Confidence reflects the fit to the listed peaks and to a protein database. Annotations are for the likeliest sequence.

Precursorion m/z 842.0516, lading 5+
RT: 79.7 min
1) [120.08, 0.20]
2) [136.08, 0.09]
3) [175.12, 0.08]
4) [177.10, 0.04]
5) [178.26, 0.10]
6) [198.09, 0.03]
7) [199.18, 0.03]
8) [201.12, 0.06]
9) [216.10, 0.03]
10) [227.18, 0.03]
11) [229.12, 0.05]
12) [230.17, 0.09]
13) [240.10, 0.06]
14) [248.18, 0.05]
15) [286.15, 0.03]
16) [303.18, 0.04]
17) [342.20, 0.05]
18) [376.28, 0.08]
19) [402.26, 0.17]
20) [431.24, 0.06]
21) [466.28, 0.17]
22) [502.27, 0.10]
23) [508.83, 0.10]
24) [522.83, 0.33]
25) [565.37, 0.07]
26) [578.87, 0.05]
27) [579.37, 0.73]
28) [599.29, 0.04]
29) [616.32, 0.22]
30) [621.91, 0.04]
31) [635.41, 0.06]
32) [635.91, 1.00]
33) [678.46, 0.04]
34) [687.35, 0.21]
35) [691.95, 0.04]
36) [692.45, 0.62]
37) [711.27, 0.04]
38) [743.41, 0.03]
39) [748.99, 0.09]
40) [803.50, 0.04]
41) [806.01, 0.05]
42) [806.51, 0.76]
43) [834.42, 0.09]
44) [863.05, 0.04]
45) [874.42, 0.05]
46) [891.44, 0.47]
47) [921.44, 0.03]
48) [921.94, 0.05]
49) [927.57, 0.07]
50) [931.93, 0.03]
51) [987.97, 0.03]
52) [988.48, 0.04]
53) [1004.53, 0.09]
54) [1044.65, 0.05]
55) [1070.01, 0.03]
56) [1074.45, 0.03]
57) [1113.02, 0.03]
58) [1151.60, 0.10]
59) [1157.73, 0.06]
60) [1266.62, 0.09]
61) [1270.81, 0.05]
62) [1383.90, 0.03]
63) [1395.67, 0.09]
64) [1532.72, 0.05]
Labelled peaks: 635.91 [b(7)++], 806.51 [b(10)++], 579.37 [b(6)++], 692.45 [b(8)++], 891.44 [y(8)], 522.83 [b(5)++], 616.32 [y(5)], 687.35 [y(6)], 120.08 [imm(F)], 402.26 [b(3)++], 466.28 [b(4)++], 502.27 [y(4)], 1151.60 [y(10)], 748.99 [b(9)++], 1266.62 [y(11)], 230.17 [whole tag], 834.42 [y(7)], 136.08 [imm(Y)], 1395.67 [y(12)], 1004.53 [y(9)], 175.12 [y(1)], 927.57 [b(12)++], 431.24 [y(3)], 201.12 [internal-ID-CO], 1157.73 [b(6)], 1270.81 [b(7)], 1532.72 [y(13)], 342.20 [internal-LID], 874.42 [y(15)++], 1044.65 [b(5)], 229.12 [internal-ID], 863.05 [b(11)++], 988.48 [y(17)++ isotope], 303.18 [y(2)], 803.50 [b(3)], 599.29 [y(5)-NH3], 216.10 [internal-QS], 227.18 [internal-IL], 199.18 [internal-IL-CO], 198.09 [internal-QS-H2O], 286.15 [y(2)-NH3], 1383.90 [b(8)], 987.97 [y(17)++], 1113.02 [y(19)++]
Top candidate: (tmt)-TK(tmt)DQILLLIDIEQSYINTNHEDFIGFANAQQR
Posterior probability: 99%
Formula: C182[13C]8H299N47[15N]2O58
Theoretical neutral mass: 4205.2163 Da
Precursor error: +1.3 ppm
Matched intensity: 87%
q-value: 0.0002
Observed mass: 4205.222 Da

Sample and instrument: Sample origin: Cricetulus griseus. Sample details: tmt channels: CHO-K1-IgG cells, CHL-YN-IgG cells, lung tissue (triplicates); fraction: 12. For digestion, trypsin was used. The instrument was Orbitrap Fusion Lumos, and the fragmentation method was HCD.